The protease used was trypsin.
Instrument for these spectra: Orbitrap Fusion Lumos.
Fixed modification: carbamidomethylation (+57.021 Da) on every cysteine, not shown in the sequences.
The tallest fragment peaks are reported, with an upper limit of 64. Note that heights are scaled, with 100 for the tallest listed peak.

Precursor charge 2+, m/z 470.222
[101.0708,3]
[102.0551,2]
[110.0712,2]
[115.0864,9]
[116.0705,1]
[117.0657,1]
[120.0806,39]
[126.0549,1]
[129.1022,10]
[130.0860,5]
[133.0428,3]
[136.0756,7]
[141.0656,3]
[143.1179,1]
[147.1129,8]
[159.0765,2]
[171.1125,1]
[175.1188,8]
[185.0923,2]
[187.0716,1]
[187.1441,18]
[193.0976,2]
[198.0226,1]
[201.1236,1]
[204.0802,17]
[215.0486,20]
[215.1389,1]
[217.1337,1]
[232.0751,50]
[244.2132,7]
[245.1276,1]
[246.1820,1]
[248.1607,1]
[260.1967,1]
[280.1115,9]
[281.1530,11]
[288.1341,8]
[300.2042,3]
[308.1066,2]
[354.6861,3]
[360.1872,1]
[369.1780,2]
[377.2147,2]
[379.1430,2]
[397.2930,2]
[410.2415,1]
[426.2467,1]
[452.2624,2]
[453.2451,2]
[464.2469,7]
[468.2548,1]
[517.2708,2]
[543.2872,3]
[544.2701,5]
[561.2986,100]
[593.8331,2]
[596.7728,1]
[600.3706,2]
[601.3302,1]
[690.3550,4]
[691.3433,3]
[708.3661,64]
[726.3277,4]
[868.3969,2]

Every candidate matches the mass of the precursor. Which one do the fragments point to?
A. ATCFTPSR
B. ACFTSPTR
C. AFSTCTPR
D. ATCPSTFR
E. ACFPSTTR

E

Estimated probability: 99%
Peak annotations: 561.2986 [y(5)] | 708.3661 [y(6)] | 232.0751 [b(2)] | 120.0806 [F immonium] | 204.0802 [a(2)] | 281.1530 [y(5)²⁺] | 280.1115 [int(CF-CO)] | 175.1188 [y(1)] | 464.2469 [y(4)] | 544.2701 [y(5)-NH3] | 690.3550 [y(6)-H2O] | 354.6861 [y(6)²⁺] | 691.3433 [y(6)-NH3] | 543.2872 [y(5)-H2O] | 133.0428 [C(cam) immonium] | 377.2147 [y(3)] | 379.1430 [b(3)] | 185.0923 [int(PS)] | 868.3969 [y(7)] | 308.1066 [int(CF)] | 217.1337 [int(FP-CO)] | 245.1276 [int(FP)] | 360.1872 [y(3)-NH3]